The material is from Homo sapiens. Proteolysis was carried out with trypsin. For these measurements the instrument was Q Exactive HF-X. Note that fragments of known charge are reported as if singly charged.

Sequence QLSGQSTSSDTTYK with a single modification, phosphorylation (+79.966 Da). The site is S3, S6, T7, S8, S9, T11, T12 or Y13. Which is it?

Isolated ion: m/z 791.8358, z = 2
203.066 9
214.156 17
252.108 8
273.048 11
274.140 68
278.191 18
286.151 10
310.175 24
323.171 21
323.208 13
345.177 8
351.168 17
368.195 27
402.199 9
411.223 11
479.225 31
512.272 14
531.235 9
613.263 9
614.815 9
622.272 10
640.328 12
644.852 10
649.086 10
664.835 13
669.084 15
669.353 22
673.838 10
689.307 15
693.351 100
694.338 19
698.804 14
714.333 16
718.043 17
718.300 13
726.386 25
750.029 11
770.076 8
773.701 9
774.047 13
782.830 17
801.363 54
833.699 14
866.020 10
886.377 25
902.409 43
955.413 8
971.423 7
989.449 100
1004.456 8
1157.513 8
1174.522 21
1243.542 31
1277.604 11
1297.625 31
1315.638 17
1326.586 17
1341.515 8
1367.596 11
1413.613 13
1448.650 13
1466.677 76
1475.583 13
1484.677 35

The modification lies on S3, hence QLS(+79.97)GQSTSSDTTYK. Compatible with y9 at 989.449 and y11 at 1174.522: S3. Not compatible: S6. Looking at y8 at 902.409, y9 at 989.449 and y11 at 1174.522, the match is with S3, not with T7. What is seen for y7 at 801.363, y8 at 902.409 and y9 at 989.449 fits S3 and does not fit S8.

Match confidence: 99%
Ion assignments: 214.156 (a2), 310.175 (y2), 368.195 (b4-H3PO4), 411.223 (y3), 512.272 (y4), 622.272 (y12-H3PO4++), 714.333 (y6), 782.830 (parent-H2O++), 801.363 (y7), 902.409 (y8), 971.423 (y9-H2O), 989.449 (y9), 1174.522 (y11), 1243.542 (y12-H3PO4), 1341.515 (y12)